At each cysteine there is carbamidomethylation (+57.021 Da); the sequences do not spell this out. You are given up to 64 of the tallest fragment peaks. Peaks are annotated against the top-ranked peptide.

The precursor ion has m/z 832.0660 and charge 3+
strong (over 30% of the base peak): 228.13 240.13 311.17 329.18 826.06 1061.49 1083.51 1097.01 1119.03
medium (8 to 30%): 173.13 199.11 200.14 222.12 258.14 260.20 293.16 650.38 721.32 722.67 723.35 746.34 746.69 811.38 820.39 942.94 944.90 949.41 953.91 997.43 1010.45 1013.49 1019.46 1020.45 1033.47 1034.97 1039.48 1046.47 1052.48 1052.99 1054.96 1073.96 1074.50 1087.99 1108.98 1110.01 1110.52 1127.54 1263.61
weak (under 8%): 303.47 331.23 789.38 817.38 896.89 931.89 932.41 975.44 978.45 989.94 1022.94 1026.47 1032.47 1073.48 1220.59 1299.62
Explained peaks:
y2: 260.20
y3: 331.23
y6: 650.38
y7: 817.38
y12++: 721.32
y18++: 1034.97
y19++: 1083.51
y19+++: 722.67
y20++: 1119.03
b2: 258.14
b3: 329.18
y9-H2O: 1033.47
y18-NH3++: 1026.47
y19-H2O++: 1074.50
y20-H2O++: 1110.01
y20-NH3++: 1110.52
b2-H2O: 240.13
b3-H2O: 311.17
b17-H2O++: 949.41
b18-H2O++: 1022.94
b19-H2O++: 1073.48
b19-NH3++: 1073.96
b20-H2O++: 1108.98
precursor-H2O+++: 826.06
int. KA: 200.14
First choice: EKAPNATVLEFENYAEAFTALK plus a calcium ion in place of two protons (+37.947 Da), site not determined - low, 40%

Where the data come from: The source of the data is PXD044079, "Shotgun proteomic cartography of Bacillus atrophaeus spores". The sample analysed here came from Bacillus atrophaeus ATCC 9372. The sample: strain: ATCC 9372; material: spores; extract: SDS-PAGE single band, trypsin digest. Peptides were generated by digestion with trypsin. The spectra were recorded on Q Exactive HF.